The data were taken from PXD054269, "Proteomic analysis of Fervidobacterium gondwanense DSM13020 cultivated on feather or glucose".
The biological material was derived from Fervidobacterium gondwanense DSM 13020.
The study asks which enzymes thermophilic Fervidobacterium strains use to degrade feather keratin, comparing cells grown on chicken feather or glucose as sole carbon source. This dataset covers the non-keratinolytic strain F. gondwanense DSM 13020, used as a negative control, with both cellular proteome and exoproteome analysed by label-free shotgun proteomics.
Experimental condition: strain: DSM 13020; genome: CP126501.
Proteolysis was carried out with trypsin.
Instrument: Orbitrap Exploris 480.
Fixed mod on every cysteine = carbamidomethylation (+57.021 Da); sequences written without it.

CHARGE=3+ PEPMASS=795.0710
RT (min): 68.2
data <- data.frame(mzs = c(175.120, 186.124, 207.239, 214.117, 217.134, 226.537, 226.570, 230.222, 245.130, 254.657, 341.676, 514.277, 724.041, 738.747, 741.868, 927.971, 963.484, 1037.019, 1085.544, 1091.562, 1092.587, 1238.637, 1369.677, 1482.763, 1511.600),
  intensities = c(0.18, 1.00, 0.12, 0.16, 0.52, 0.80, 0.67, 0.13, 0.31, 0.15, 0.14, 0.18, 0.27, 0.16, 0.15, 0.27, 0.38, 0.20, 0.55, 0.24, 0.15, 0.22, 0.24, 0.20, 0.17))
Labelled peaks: 175.120: y(1); 1091.562: y(9); 1238.637: y(10); 1369.677: y(11); 1482.763: y(12); 927.971: y(16)²⁺; 963.484: y(17)²⁺; 1037.019: y(18)²⁺; 1085.544: y(19)²⁺; 214.117: b(2); 186.124: a(2); 217.134: PF-CO internal; 245.130: PF internal
Proposed sequence: NVPFAGTDVIMFTTAKEEEKR
Estimated confidence: very likely
Other candidates: none close
PTMs: none; Elemental formula: C105H167N27O34S; Monoisotopic mass: 2382.1889 Da; Mass error: +0.9 ppm; Explained intensity: 59%; Protein: Carbohydrate ABC transporter substrate-binding protein, CUT1 family (SAMN02745226_01350, A0A1M7SYG6); Protein positions: 292-312; Order not shown by the fragments: N1-V2, G6-V9, T13-K20